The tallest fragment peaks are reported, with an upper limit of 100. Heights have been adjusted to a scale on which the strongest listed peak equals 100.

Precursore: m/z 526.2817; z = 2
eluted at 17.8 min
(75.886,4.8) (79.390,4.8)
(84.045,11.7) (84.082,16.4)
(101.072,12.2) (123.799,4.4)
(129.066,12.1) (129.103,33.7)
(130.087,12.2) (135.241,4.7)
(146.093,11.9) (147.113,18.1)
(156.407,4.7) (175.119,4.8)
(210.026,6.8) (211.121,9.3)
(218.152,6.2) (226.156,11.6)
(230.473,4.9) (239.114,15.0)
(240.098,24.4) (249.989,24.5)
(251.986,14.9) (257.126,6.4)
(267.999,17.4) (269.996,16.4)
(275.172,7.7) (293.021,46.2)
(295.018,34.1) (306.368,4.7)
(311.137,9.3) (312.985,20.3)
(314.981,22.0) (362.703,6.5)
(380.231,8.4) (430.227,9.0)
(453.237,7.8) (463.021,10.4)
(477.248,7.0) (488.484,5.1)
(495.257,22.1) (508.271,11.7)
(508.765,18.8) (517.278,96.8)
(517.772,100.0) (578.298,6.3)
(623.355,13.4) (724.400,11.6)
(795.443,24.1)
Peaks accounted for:
517.772 precursor-NH3++
517.278 precursor-H2O++
129.103 y1-H2O+
240.098 b2-NH3+
795.443 y8+
495.257 y5+
147.113 y1+
84.082 Imm-K-NH3
239.114 b2-H2O+
623.355 y6+
101.072 a1+
130.087 y1-NH3+
129.066 internal GA
84.045 Imm-Q-NH3
724.400 y7+
311.137 b3-NH3+
275.172 y3+
362.703 y7++
257.126 b2+
218.152 y2+
Putative IDs:
* QQATKGYGAK [near certain]
Intensity explained: 56%
Backbone bonds with an ion: 7 of 9
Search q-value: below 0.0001
Precursor neutral mass: 1050.549 Da
Residues the ladder does not order: G6-Y7

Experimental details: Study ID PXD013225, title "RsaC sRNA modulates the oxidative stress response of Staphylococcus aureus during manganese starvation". Taxon: Staphylococcus aureus. Sample conditions: material: cytoplasmic proteins; method: label-free nanoLC-MS/MS. Digested with trypsin.